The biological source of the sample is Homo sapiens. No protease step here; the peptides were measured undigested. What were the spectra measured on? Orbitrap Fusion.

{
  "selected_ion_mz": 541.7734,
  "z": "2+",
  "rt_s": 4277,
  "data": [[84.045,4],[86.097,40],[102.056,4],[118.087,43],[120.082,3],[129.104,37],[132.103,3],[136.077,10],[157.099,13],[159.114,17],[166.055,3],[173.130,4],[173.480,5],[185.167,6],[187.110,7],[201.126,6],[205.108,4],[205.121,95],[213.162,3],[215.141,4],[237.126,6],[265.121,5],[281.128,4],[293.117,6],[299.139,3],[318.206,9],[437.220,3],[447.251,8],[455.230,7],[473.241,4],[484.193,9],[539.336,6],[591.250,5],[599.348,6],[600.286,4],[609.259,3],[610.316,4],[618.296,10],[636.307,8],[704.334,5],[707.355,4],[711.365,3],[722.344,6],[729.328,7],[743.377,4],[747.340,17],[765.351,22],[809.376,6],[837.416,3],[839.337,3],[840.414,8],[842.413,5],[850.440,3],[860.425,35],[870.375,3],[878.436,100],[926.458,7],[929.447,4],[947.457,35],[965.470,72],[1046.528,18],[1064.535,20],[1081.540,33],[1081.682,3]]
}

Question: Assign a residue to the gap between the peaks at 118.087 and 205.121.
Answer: The difference is 87.034, which corresponds to serine (S), residue mass 87.032.

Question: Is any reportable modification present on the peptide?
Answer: No, there is none to report.

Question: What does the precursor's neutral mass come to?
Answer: Multiplying (m/z − 1.00728) by 2 gives a neutral mass of 1081.532 Da.

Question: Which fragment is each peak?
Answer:
y1 +V	118.087
y2 +S	205.121
y3 +I	318.206
y4 +E	447.251
y5 +Y	610.316
y6 +T	711.365
y9 +GGT	926.458
b2 +GV	157.099
b6	473.241
b7 +Y	636.307
b8 +E	765.351
b9 +I	878.436
b10 +S	965.470
y2-18	187.110
b6-18	455.230
b7-18	618.296
b8-18	747.340
b9-18	860.425
b10-18	947.457
a2	129.104
a9	850.440
int IS-28	173.130
int IS	201.126
int TY-28	237.126
int TY	265.121
int YE	293.117
E-18 immonium	84.045
L/I immonium	86.097
E immonium	102.056
Y immonium	136.077

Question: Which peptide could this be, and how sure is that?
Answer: GVGGTTYEISV [0.99]

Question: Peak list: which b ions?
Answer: b2, b6, b7, b8, b9 and b10.

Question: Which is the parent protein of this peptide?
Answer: Palmitoyltransferase ZDHHC8 (ZDHHC8, Q9ULC8), residues 755 to 765; it is shared, with other genes numbering 1.